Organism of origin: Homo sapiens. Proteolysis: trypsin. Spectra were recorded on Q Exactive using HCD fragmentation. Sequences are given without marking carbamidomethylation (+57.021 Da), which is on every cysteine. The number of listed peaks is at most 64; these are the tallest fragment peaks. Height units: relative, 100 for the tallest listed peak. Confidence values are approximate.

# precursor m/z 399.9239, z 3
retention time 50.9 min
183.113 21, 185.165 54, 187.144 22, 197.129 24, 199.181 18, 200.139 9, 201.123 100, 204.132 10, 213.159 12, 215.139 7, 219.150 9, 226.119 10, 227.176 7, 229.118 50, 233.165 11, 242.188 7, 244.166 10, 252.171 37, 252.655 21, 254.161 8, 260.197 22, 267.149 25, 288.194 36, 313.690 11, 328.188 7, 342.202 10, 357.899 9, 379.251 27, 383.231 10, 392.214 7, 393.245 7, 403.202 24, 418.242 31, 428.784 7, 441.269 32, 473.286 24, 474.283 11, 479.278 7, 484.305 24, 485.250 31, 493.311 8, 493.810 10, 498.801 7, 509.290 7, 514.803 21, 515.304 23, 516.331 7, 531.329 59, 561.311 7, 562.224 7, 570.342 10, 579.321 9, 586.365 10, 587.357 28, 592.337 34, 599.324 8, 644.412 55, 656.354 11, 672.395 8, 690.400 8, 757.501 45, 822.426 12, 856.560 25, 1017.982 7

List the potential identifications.
IVEVLLIKDR
Confidence in the match: very strong
Next best: none found

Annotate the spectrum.
185.165 → a2
213.159 → b2
328.188 → internal VEV
342.202 → b3
379.251 → y6++
418.242 → y3
428.784 → y7++
441.269 → b4
484.305 → y8-H2O++
493.311 → y8++
493.810 → y8++ 13C
531.329 → y4
644.412 → y5
757.501 → y6
856.560 → y7

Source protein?
RNA binding motif protein, X-linked-like-1 (RBMXL1, Q96E39), residues 34 to 43.

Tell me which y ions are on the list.
y3, y4, y5, y6, y7 and y8.

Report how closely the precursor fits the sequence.
The theoretical m/z is 399.9237, which gives an error of +0.5 ppm.